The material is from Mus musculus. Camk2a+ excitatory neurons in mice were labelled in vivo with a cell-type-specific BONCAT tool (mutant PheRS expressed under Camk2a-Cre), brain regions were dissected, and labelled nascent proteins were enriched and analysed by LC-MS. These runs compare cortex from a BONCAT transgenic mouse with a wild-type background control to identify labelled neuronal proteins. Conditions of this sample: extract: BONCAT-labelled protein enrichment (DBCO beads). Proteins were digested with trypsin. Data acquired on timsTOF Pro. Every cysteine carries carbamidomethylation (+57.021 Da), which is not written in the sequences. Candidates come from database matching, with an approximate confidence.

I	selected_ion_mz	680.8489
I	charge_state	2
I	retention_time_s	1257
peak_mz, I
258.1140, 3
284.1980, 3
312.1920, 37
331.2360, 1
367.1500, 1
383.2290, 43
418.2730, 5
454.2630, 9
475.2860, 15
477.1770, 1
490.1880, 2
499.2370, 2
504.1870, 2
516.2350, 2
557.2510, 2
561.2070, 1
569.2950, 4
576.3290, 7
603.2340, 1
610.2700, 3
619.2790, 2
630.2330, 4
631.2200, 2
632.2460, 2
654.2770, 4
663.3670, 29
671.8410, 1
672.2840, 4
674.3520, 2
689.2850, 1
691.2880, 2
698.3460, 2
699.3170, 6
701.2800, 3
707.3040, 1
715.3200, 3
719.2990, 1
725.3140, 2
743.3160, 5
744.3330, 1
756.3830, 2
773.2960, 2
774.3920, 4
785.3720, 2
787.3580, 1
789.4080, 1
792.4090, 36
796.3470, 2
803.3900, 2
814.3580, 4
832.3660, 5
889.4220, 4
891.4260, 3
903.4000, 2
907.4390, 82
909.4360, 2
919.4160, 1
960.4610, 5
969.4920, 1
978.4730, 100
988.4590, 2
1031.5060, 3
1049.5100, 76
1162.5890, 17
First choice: ALTPADWQM(ox)IAK
How sure: 0.90
Mods: oxidation on M9
Theoretical neutral mass: 1359.6857 Da
Precursor mass error: -1.8 ppm
Intensity explained: 56%
Backbone bonds with an ion: 4 of 11
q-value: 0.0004
Annotated peaks: y3+ 331.2360, y6+ 792.4090, y7+ 907.4390, y8+ 978.4730, b4+ 383.2290, b5+ 454.2630, b6+ 569.2950, y7-H2O+ 889.4220, y8-H2O+ 960.4610, prec-H2O++ 671.8410, LTP internal 312.1920